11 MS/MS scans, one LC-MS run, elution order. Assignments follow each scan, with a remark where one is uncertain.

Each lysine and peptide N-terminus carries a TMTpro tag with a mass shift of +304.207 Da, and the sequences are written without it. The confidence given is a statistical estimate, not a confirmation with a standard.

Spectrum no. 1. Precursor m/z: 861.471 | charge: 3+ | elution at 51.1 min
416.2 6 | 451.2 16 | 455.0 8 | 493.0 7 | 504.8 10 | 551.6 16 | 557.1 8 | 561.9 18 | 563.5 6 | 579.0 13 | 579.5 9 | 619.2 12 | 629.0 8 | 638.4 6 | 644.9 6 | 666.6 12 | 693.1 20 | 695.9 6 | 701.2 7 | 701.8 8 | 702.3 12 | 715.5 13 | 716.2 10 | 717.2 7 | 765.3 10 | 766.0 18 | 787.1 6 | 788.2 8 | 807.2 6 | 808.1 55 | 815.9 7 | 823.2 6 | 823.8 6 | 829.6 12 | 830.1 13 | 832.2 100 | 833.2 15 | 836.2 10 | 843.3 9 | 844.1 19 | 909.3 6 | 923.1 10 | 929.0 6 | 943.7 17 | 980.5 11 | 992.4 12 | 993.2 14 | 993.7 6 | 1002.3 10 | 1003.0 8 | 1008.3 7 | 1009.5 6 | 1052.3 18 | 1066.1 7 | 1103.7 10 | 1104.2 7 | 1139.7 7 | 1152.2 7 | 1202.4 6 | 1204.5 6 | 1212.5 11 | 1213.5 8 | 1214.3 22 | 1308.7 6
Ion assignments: 451.2 [y1+], 579.0 [y2+], 836.2 [y5+], 1052.3 [y7+], 1103.7 [y18++], 909.3 [b6+], 1008.3 [b7+], 666.6 [b10++], 715.5 [b11++], 765.3 [b12++], 830.1 [b13++], 1002.3 [b17++], 1066.1 [b18++]
Suggested sequence: APNGQHVHEGVVESGTVQK as its M+1 isotope
Probability: 98%
Also possible: none
Theoretical neutral mass: 2580.3905 Da; Order not shown by the fragments: P2-H6, H8-G10, G15-V17

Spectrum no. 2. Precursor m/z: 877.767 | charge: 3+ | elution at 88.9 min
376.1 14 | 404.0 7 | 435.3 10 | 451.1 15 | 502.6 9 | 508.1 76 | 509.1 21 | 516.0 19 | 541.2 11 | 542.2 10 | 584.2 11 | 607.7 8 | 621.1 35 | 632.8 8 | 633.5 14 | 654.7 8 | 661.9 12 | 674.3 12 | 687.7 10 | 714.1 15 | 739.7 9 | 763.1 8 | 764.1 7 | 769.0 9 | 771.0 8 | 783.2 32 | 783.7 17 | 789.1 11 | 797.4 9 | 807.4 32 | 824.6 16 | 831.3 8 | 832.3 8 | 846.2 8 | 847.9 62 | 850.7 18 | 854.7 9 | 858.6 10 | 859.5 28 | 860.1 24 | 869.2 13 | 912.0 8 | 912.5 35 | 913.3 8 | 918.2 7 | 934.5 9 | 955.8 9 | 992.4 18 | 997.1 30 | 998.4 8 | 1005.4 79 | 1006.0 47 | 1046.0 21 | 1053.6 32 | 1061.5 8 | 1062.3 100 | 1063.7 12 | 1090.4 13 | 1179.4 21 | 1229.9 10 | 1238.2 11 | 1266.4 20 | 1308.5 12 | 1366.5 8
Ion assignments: 451.1 [y1+], 508.1 [y2+], 621.1 [y3+], 807.4 [y5+], 1179.4 [y8+], 1308.5 [y9+], 654.7 [y9++], 541.2 [b2+], 516.0 [b6++], 633.5 [b8++], 661.9 [b9++], 783.2 [b11++], 847.9 [b12++], 912.5 [b13++], 1005.4 [b15++], 1062.3 [b16++], 1090.4 [b17++], 918.2 [y6-H2O+], 674.3 [y10-H2O++], 376.1 [a1+], 509.1 [y2+ iso1]
Suggested sequence: VHPDDYYAGENEEGELGK as its M+1 isotope
Probability: 99%
Also possible: none
Theoretical neutral mass: 2629.2793 Da; Order not shown by the fragments: V1-H2, P3-Y6, Y7-A8, G14-E15

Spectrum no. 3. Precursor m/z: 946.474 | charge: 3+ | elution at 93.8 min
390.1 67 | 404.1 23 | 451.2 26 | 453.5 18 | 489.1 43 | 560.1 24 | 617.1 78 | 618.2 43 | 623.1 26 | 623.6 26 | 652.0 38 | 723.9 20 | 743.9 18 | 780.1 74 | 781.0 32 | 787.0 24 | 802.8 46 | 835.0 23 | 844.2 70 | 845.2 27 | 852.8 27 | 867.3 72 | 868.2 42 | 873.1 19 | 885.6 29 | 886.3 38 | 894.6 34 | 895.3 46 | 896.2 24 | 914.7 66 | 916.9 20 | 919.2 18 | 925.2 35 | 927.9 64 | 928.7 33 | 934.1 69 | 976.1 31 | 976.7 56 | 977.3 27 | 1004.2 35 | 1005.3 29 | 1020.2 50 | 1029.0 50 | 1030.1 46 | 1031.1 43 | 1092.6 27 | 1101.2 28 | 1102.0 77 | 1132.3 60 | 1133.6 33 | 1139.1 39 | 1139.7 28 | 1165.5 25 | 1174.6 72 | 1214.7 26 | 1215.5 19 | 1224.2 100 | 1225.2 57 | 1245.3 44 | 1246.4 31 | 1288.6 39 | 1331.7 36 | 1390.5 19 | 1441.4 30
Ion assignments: 390.1 [y3+], 489.1 [y4+], 560.1 [y5+], 617.1 [y6+], 780.1 [y7+], 867.3 [y8+], 1390.5 [y13+], 852.8 [y17++], 916.9 [y18++], 404.1 [b1+], 1004.2 [b7+], 1132.3 [b8+], 1245.3 [b9+], 623.1 [b9++], 723.9 [b12++], 802.8 [b14++], 1029.0 [b18++], 1139.1 [b20++], 1174.6 [b21++], 1224.2 [b22++], 1331.7 [b24++], 1101.2 [b19-H2O++], 1165.5 [b21-H2O++], 781.0 [y7+ iso1], 868.2 [y8+ iso1], 1246.4 [b9+ iso1]
Suggested sequence: VSGDNQVQLGGSGTTTYSYGAVQSR as its M+1 isotope
Probability: 99%
Also possible: none
Theoretical neutral mass: 2835.3960 Da; Order not shown by the fragments: S2-V7, G10-S12, G13-T14, T15-Y17, Q23-S24

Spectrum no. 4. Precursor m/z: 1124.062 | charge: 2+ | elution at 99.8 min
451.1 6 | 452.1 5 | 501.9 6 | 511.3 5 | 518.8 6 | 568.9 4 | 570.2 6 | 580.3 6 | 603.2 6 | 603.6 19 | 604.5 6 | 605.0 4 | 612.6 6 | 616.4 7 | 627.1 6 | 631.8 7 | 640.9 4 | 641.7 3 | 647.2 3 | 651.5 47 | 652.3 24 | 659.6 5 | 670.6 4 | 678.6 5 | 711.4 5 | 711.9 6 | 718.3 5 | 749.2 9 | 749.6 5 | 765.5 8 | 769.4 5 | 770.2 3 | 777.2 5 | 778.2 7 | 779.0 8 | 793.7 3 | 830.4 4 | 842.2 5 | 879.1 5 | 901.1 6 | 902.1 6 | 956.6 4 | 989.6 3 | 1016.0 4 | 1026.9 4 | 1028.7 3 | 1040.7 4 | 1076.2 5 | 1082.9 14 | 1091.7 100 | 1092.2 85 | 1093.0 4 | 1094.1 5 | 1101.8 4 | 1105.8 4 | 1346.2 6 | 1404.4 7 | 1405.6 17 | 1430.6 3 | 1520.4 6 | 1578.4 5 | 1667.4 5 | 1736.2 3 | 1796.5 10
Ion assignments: 451.1 [y1+], 580.3 [y2+], 651.5 [y3+], 842.2 [b4+], 652.3 [y3+ iso1]
Suggested sequence: M[+15.9949]FQDSSLSESYAEK as its M+1 isotope
Probability: 45%
Also possible: none

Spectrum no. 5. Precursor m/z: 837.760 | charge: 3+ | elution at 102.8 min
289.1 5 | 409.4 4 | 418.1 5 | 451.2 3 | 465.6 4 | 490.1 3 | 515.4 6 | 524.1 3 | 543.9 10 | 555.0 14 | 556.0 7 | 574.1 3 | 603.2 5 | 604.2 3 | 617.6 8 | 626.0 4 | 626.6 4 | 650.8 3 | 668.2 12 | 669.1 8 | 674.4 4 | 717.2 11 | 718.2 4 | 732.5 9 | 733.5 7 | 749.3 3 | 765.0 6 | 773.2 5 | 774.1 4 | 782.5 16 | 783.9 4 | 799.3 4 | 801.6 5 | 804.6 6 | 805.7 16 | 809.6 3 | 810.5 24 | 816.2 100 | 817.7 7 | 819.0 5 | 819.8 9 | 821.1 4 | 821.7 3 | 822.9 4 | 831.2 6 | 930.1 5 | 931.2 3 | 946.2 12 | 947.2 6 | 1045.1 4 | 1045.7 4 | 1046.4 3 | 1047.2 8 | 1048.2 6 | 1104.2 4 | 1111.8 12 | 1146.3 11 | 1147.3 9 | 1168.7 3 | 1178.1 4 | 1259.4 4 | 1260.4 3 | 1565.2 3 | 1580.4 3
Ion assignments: 418.1 [y3+], 555.0 [y4+], 668.2 [y5+], 930.1 [y7+], 465.6 [y7++], 1146.3 [y9+], 1259.4 [y10+], 732.5 [y12++], 782.5 [y13++], 490.1 [b2+], 603.2 [b3+], 717.2 [b4+], 946.2 [b6+], 626.0 [b9++], 1580.4 [b12+], 1111.8 [b17++], 1047.2 [b16++ or b7+], 718.2 [b4+ iso1], 931.2 [y7+ iso1], 947.2 [b6+ iso1], 1147.3 [y9+ iso1], 1260.4 [y10+ iso1]
Suggested sequence: ANINTQTGM[+15.9949]ITDVYLHENR as its M+1 isotope
Probability: 99%
Also possible: none
Theoretical neutral mass: 2509.2556 Da; Order not shown by the fragments: A1-N2, T5-Q6, G8-M9, T11-D12, V13-Y14, N18-R19

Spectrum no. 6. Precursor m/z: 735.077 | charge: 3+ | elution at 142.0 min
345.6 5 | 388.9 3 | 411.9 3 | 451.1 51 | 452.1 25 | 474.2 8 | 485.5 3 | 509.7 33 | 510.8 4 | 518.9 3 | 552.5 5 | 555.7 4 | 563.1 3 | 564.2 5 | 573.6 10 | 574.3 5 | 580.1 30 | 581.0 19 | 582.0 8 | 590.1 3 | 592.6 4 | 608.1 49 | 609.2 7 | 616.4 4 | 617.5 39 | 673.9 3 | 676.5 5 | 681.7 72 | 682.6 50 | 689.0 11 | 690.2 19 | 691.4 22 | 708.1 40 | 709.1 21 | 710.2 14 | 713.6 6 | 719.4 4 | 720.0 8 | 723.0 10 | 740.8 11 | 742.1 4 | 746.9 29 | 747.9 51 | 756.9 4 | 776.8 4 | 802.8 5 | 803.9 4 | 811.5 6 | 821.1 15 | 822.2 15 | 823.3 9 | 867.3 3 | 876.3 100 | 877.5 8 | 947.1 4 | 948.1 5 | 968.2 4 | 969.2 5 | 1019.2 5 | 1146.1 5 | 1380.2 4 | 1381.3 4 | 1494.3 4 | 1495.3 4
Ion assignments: 451.1 [y1+], 580.1 [y2+], 708.1 [y3+], 821.1 [y4+], 968.2 [y5+], 756.9 [y10++], 518.9 [b2+], 590.1 [b3+], 689.0 [b4+], 947.1 [b6+], 474.2 [b6++], 509.7 [b7++], 1146.1 [b8+], 573.6 [b8++], 617.5 [b9++], 746.9 [b11++], 876.3 [b13++], 563.1 [y2-NH3+], 690.2 [y3-H2O+], 608.1 [b9-H2O++], 681.7 [b10-H2O++], 709.1 [y3+ iso1]
Suggested sequence: DVAVEQ[+0.9840]AQSFIQEK as its M+2 isotope
Probability: 35%
Also possible: DVAVEQAQSFIQEK as its M+3 isotope (confidence 30%); DVAVEQAQSFIQ[+0.9840]EK as its M+2 isotope (confidence 20%)
Either deamidation, or the instrument picked a heavier isotope.

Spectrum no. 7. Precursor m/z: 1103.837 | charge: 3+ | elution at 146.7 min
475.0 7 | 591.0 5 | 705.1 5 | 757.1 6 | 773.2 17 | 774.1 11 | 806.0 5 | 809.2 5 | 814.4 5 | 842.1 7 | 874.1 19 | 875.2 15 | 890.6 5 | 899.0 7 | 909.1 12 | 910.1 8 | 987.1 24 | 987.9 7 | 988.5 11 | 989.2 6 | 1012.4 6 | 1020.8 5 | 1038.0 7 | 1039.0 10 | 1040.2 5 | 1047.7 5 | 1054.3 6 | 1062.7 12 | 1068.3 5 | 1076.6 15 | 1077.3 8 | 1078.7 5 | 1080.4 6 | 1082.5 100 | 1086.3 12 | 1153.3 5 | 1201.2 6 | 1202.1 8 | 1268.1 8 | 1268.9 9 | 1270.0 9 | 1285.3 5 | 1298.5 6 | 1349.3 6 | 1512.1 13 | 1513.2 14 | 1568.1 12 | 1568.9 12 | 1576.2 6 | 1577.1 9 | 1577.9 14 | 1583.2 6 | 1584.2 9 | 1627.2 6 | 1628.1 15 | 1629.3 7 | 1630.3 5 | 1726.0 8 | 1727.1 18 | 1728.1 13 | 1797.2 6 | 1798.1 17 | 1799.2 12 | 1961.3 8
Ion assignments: 1512.1 [y12+], 1583.2 [y13+], 1797.2 [y15+], 1078.7 [y18++], 1039.0 [b7+], 1628.1 [b12+], 1727.1 [b13+], 1798.1 [b14+], 1961.3 [b15+], 1568.1 [b25++], 1012.4 [y17-H2O++], 1020.8 [b7-H2O+], 1268.9 [b9+ or b20++], 1629.3 [b12+ iso1], 1728.1 [b13+ iso1], 1799.2 [b14+ iso1]
Suggested sequence: NATNGFEDDEDDVAYM[+15.9949]DVLTGQLYHR as its M+1 isotope
Probability: 99%
Also possible: none
Theoretical neutral mass: 3307.4900 Da; Order not shown by the fragments: N1-E7, D9-D11, M16-H25

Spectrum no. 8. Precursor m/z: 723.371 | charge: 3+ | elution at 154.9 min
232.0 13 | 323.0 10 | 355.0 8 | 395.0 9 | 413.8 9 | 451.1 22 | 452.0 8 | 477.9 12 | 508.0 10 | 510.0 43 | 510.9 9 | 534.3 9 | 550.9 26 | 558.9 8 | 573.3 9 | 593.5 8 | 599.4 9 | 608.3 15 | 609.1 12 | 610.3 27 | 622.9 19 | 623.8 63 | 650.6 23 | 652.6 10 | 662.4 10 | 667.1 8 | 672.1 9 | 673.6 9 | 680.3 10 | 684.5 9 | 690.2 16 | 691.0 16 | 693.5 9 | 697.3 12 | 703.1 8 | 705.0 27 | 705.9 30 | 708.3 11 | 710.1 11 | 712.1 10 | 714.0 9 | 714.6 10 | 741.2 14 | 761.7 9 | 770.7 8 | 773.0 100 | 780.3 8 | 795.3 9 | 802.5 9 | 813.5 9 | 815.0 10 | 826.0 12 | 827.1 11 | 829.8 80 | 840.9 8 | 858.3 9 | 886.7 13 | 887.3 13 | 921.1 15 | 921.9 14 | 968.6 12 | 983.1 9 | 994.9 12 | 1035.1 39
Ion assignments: 232.0 [y2+], 395.0 [y3+], 510.0 [y4+], 815.0 [y14++], 623.8 [b8++], 773.0 [b11++], 829.8 [b12++], 968.6 [b14++], 510.9 [y4+ iso1]
Suggested sequence: AYSTVEQYGQLLDYGR as its M+1 isotope
Probability: 90%
Also possible: none
Theoretical neutral mass: 2166.0918 Da; Order not shown by the fragments: A1-Y2, S3-Y8, G9-L11, G15-R16

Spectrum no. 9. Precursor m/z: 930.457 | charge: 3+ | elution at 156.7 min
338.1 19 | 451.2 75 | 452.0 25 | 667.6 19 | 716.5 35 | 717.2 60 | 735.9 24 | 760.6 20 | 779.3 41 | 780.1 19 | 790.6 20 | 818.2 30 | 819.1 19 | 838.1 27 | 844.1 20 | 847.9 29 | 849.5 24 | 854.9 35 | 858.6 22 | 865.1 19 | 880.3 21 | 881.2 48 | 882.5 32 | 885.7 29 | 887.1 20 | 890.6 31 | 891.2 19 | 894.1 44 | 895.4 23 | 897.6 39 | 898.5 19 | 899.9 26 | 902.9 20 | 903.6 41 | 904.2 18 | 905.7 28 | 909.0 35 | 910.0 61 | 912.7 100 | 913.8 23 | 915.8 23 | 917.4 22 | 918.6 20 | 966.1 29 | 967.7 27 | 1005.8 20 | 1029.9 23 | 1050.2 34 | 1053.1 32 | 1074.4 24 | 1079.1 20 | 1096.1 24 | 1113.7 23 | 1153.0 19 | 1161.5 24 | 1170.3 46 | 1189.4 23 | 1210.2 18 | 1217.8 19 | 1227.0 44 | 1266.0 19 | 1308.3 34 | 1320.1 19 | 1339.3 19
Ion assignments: no assignments
Suggested sequence: unidentified

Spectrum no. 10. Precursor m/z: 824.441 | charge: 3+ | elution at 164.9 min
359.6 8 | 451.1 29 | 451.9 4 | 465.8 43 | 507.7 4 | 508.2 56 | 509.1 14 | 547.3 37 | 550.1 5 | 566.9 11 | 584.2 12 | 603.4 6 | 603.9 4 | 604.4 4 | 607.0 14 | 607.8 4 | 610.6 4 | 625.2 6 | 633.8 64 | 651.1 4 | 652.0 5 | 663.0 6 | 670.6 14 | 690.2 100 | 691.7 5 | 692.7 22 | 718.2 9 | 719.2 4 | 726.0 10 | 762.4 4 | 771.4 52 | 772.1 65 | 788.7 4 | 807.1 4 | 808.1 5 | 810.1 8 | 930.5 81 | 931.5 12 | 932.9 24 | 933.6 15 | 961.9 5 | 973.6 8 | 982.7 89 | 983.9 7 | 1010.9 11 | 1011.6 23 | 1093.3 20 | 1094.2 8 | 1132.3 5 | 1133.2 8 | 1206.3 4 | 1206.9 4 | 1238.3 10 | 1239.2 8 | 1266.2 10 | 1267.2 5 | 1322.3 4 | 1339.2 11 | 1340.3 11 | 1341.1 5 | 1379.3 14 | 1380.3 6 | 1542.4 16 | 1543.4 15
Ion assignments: no assignments
Suggested sequence: unidentified

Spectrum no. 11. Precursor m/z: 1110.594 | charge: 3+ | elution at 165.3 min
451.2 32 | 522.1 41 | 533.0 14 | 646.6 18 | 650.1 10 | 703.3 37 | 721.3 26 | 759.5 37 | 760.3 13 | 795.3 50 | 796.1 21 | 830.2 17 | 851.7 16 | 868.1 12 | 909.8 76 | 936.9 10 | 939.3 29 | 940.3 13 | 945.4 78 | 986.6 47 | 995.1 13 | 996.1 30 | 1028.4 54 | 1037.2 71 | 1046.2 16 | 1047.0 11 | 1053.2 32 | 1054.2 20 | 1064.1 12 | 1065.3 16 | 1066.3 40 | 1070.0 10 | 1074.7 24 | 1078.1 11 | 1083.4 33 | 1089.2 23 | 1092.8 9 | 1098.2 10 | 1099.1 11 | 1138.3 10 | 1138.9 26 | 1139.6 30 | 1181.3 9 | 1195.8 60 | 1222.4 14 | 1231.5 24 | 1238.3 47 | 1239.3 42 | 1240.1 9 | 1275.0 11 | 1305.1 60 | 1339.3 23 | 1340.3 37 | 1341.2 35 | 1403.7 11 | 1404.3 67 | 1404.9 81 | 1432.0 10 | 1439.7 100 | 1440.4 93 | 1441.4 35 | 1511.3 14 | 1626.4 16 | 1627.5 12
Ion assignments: 451.2 [y1+], 522.1 [y2+], 650.1 [y3+], 721.3 [y4+], 868.1 [y5+], 939.3 [y6+], 1053.2 [y7+], 1181.3 [y8+], 1238.3 [y9+], 1339.3 [y10+], 1440.4 [y11+], 1511.3 [y12+], 533.0 [b2+], 830.2 [b5+], 646.6 [b9++], 795.3 [b12++], 851.7 [b13++], 909.8 [b14++], 945.4 [b15++], 1046.2 [b17++], 1074.7 [b18++], 1138.9 [b19++], 1195.8 [b20++], 1231.5 [b21++], 1305.1 [b22++], 1340.3 [b23++], 1404.3 [b24++], 1439.7 [b25++], 1065.3 [b18-H2O++], 703.3 [b10++ or y4-H2O+], 940.3 [y6+ iso1], 1054.2 [y7+ iso1], 1239.3 [y9+ iso1], 1441.4 [y11+ iso1]
Suggested sequence: EVPEAPHEVLLALDATTGQNAM[+15.9949]AQAK as its M+1 isotope
Probability: 98%
Also possible: none
Theoretical neutral mass: 3327.7630 Da; Order not shown by the fragments: E1-V2, P3-A5, P6-V9, L10-A12

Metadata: The sample was obtained from Bacillus phage SPO1. The study asks which proteins in Bacillus phage SPO1-infected cell lysate bind the bacterial immune signal 3′3′-cGAMP, as part of discovering the anti-CBASS protein Acb4. Lysates were incubated with buffer, 3′3′-cGAMP or 3′3′-cGG, heated across a temperature gradient, and the soluble proteins were compared by TMT-multiplexed proteome integral solubility alteration (PISA) proteomics. The sample: material: phage-infected cell lysate; extract: soluble protein after heat treatment (PISA); multiplexed conditions: buffer control, 3′3′-cGAMP 200 µM, 3′3′-cGG 200 µM; heat gradient 48–58 °C. Digest: trypsin. The mass spectrometer used was Orbitrap Eclipse, with CID as the fragmentation method. Low-resolution MS/MS; allow 0.5 m/z on fragment masses.